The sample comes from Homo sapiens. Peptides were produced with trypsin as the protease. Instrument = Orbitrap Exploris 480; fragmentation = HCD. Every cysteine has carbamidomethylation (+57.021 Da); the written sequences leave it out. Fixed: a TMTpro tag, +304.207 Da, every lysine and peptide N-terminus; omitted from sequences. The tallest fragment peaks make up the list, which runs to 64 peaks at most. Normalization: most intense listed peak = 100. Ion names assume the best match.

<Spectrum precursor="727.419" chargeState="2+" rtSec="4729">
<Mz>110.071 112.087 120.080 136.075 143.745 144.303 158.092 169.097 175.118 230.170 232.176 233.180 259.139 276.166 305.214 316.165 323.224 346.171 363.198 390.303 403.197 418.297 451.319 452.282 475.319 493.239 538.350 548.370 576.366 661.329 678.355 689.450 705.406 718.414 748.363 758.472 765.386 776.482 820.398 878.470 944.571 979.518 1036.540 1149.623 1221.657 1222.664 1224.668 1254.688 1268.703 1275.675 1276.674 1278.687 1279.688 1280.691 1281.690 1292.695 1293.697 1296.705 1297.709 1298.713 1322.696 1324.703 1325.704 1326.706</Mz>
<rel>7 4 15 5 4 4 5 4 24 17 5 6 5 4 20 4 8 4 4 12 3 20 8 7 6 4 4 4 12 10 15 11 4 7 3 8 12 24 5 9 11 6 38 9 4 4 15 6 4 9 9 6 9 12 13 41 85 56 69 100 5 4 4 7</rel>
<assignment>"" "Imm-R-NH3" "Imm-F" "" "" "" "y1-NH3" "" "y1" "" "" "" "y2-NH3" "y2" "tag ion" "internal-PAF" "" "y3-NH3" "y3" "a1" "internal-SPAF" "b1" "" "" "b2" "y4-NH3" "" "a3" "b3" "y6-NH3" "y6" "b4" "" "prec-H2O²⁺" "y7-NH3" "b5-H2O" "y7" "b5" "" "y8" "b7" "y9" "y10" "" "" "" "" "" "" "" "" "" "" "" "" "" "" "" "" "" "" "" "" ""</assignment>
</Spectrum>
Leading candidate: LGTLSPAFSTR
How sure: 99%
PTMs: only the fixed ones; Molecular formula: C59[13C]7H109N15[15N]2O19; Theoretical neutral mass: 1452.8261 Da; Bond coverage: 9 of 10; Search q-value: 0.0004; From protein: Staphylococcal nuclease domain-containing protein 1 (SND1, Q7KZF4); Organism: Homo sapiens; Order not fixed by the main ion series: P6-A7